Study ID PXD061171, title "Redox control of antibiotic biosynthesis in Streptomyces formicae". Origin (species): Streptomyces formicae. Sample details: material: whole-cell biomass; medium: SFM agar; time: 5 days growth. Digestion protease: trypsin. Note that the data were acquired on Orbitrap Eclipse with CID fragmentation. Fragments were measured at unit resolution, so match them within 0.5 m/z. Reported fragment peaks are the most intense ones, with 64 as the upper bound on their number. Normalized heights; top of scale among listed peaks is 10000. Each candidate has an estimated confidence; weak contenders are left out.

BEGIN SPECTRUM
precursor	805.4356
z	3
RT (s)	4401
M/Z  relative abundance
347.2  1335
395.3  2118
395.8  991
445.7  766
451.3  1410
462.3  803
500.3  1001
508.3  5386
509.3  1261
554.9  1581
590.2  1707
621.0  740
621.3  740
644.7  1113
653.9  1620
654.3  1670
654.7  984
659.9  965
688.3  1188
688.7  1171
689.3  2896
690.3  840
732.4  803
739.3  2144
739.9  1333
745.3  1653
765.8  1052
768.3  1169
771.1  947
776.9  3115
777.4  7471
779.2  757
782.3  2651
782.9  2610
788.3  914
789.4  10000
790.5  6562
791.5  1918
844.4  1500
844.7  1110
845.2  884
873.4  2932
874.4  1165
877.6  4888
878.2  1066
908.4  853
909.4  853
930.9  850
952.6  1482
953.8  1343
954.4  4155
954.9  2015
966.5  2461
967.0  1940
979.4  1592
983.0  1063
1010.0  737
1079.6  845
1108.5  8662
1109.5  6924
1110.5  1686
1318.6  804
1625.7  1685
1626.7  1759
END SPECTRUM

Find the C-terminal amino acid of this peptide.
Lysine (K).

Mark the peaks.
y5^2: 395.3
y1: 451.3
y2: 508.3
y2+i: 509.3
y3: 621.3
y10^2: 654.3
b10^2: 659.9
b11^2: 688.3
b12^2: 732.4
y5: 789.4
y5+i: 790.5
b6: 908.4
y6: 952.6
b16^2: 954.4
b7: 979.4
y8-17: 1079.6
b8: 1108.5
b8+i: 1109.5
b10: 1318.6
b13: 1625.7
b13+i: 1626.7

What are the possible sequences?
* [TMTpro]-EAGC[Carbamidomethyl]SVAEPLGSYPAIGK[TMTpro] - 99%